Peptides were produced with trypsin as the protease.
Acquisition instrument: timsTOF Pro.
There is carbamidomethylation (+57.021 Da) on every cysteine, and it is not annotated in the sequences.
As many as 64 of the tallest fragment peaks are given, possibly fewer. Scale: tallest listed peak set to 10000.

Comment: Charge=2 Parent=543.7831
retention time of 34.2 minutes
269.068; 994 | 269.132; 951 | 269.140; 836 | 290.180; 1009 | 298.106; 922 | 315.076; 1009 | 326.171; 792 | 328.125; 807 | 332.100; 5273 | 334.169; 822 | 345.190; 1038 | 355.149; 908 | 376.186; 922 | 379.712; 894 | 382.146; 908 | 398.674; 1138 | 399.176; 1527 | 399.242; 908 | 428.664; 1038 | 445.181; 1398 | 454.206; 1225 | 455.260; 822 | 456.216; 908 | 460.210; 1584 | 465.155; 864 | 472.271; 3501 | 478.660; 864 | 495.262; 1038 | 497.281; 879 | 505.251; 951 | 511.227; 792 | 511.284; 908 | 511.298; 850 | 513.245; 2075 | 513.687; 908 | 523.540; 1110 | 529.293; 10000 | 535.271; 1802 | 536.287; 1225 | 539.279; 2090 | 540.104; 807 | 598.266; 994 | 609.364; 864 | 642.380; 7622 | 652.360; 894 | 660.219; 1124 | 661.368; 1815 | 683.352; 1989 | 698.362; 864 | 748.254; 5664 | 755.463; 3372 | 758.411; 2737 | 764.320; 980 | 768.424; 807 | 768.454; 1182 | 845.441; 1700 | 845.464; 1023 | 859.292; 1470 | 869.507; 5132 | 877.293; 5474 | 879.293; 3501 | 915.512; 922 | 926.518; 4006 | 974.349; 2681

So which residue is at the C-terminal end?
Lysine, i.e. K.

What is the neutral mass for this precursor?
1085.552 Da, found by subtracting 1.00728 from the m/z and multiplying the difference by 2.

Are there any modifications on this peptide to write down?
No modification to report.

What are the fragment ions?
- y4, 472.27
- y5 +G, 529.29
- y6 +L, 642.38
- y7 +L, 755.46
- y8 +N, 869.51
- y9 +G, 926.52
- b3 +CGN, 332.10
- b4 +L, 445.18
- y5-H2O, 511.28
- y9-NH3(2+), 455.26
- b3-NH3, 315.08
- b6-NH3, 598.27
- precursor-NH3(2+), 535.27
- int PVE, 326.17

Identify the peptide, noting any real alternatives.
CGNLLGPVEK, probability 99%

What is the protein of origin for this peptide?
Properdin-like (LOC109067196, A0A8C2G177, Cyprinus carpio), residues 42 to 51 (other genes whose proteins hold it: 2).

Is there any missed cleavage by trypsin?
None.

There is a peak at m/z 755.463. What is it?
At m/z 755.463: y7, corresponding to the last 7 residues (LLGPVEK), charge 1+.